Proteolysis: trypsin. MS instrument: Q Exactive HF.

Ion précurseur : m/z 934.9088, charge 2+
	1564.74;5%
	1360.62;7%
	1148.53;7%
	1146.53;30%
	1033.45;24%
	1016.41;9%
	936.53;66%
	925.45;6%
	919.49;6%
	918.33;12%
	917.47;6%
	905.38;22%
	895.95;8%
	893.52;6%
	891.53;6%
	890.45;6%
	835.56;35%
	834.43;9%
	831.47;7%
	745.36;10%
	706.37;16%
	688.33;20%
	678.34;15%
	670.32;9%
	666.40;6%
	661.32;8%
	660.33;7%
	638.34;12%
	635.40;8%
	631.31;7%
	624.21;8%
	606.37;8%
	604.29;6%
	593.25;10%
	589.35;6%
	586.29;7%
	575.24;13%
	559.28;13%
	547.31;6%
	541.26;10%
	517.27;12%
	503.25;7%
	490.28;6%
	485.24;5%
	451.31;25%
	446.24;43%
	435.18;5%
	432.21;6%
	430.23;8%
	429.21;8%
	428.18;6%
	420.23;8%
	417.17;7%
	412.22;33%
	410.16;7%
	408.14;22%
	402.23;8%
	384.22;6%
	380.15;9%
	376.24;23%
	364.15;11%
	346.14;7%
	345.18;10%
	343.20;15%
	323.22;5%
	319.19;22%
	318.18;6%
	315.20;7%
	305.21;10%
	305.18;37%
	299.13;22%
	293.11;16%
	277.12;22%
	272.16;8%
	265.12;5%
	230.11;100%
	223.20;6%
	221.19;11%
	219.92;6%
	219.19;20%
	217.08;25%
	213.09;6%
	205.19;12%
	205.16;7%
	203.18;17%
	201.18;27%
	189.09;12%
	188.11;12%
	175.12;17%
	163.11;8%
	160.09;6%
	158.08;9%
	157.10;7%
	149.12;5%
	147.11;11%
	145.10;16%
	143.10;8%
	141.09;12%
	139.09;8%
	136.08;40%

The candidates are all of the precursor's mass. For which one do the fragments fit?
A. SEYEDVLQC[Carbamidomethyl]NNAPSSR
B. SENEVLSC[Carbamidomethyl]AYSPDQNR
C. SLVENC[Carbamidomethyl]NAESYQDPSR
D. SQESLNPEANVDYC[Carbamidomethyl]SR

It's A: SEYEDVLQC[Carbamidomethyl]NNAPSSR.

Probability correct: 0.99
Fragment annotation:
immonium Y	136.08
y1+	175.12
a2+	189.09
b2+	217.08
b3+	380.15
int. YED	408.14
y4-NH3+	429.21
y4+	446.24
y5+	517.27
b5+	624.21
y6+	631.31
y7+	745.36
y8+	905.38
y9-NH3+	1016.41
y9+	1033.45
y10+	1146.53
y12+	1360.62